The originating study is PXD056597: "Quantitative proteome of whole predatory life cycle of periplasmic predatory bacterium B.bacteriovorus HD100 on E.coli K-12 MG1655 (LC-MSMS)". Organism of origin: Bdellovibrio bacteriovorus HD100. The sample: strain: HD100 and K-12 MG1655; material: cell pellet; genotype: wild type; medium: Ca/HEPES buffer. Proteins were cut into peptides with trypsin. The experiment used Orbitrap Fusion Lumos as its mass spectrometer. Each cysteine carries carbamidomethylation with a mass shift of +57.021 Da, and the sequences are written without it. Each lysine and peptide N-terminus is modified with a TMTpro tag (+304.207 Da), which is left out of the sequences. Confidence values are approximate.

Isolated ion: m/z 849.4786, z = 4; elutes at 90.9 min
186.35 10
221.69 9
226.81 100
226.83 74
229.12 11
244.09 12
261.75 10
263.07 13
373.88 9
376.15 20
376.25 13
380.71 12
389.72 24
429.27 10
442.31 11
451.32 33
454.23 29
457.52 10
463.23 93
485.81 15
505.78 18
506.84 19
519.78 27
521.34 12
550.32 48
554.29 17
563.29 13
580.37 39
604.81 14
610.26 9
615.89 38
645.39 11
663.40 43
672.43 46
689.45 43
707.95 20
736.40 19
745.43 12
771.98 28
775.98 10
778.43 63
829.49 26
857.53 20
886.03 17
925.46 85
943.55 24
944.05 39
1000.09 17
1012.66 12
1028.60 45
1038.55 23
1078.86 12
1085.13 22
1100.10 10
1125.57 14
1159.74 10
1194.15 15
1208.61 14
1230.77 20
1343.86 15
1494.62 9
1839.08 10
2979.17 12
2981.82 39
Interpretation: SGTIDM(ox)ISTLGLDLDQALAFEKK
ID confidence: near certain, 99%
Molecular formula: C132[13C]21H255N29[15N]6O47S
Error: -1.0 ppm
Matched intensity: 53%
Protein's organism: Bdellovibrio bacteriovorus
Neutral mass: 3393.885 Da
Marked peaks: 229.12 int ID, 244.09 int DQ, 263.07 int DM(ox), 376.15 int IDM(ox), 442.31 y2 2+, 451.32 y1, 506.84 y3 2+, 550.32 b3, 580.37 y4 2+, 615.89 y5 2+, 645.39 b4-H2O, 663.40 b4, 672.43 y6 2+, 707.95 y7 2+, 771.98 y8 2+, 778.43 b5, 829.49 y9 2+, 886.03 y10 2+, 925.46 b6, 943.55 y11 2+, 944.05 y11 2+ isotope, 1000.09 y12 2+, 1012.66 y3, 1028.60 y13 2+, 1038.55 b7, 1085.13 y14 2+, 1125.57 b8, 1159.74 y4, 1208.61 b9-H2O, 1230.77 y5, 1343.86 y6